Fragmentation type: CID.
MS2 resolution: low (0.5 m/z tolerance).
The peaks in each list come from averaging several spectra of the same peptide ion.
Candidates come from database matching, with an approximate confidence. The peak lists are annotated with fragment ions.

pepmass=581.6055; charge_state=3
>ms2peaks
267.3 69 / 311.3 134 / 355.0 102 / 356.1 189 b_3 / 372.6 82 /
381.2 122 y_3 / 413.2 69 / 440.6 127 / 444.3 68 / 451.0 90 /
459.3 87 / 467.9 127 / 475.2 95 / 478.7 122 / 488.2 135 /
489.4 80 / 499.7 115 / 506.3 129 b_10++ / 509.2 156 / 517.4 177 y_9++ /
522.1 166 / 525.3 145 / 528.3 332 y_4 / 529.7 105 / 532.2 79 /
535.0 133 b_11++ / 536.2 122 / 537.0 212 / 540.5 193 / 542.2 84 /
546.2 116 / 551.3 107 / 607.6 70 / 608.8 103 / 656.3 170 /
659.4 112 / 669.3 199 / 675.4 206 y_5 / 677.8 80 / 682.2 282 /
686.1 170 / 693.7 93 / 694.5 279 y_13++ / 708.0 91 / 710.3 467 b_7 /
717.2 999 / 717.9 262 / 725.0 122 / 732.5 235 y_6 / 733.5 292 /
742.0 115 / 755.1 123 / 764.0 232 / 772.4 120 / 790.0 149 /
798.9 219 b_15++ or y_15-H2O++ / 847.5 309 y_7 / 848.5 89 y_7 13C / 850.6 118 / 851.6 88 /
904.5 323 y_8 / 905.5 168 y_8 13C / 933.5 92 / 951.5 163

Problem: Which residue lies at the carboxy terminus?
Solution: Lysine (K)

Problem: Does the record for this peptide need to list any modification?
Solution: Negative.

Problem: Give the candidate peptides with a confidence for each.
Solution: QNLPGAEEGDGFFYAK (confidence 0.99)

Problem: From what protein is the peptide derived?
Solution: Ribosomal RNA small subunit methyltransferase B (rsmB, P36929), residues 410 to 425.

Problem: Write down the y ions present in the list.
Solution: y3, y4, y5, y6, y7, y8, y9 and y13.

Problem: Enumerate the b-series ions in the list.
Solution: b3, b7, b10 and b11.

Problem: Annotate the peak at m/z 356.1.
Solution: What appears at m/z 356.1 is b_3, namely the first 3 residues (QNL), charge 1+.